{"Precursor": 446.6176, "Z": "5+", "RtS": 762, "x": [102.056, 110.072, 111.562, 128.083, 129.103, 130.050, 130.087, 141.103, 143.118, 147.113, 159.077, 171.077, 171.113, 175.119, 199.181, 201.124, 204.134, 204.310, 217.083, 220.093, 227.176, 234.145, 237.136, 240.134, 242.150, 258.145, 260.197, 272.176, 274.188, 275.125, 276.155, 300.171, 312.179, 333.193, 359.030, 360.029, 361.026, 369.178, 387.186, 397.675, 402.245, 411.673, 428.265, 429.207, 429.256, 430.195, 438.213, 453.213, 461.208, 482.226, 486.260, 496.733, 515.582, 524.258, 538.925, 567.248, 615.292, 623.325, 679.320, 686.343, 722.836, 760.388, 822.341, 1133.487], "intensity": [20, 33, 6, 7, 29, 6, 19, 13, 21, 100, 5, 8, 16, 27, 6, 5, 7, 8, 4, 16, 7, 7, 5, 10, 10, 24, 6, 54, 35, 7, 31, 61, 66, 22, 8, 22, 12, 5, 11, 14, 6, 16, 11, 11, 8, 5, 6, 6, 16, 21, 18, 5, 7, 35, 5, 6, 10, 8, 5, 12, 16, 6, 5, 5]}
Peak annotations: [(175.12, "y1 +R"), (312.18, "y2 +H"), (524.26, "y4 +PD"), (623.33, "y5 +V"), (760.39, "y6 +H"), (679.32, "y11²⁺"), (453.21, "y11³⁺"), (722.84, "y12²⁺ +S"), (482.23, "y12³⁺"), (538.93, "y14³⁺ +AV"), (258.15, "b2 +KE"), (387.19, "b3 +E"), (486.26, "b4 +V"), (615.29, "b5 +E"), (686.34, "b6 +A"), (240.13, "b2-H2O"), (369.18, "b3-H2O"), (102.06, "immonium E"), (110.07, "immonium H")]
Likeliest peptide: KEEVEAVSGEHHHHVPDHR
Conf.: 99%
Precursor error: +2.0 ppm
Bonds covered: 12 of 18
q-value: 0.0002
Measured neutral mass: 2228.052 Da
Order not shown by the fragments: K1-E2, G9-H13, P16-D17

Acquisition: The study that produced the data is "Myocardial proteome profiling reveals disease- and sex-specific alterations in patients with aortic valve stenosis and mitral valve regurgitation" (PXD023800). organism=Homo sapiens. Sample conditions: run type: pooled QC; method: Q Exactive HF-X, label-free data-dependent acquisition, unfractionated. The proteins underwent trypsin digestion. Frag. method: HCD.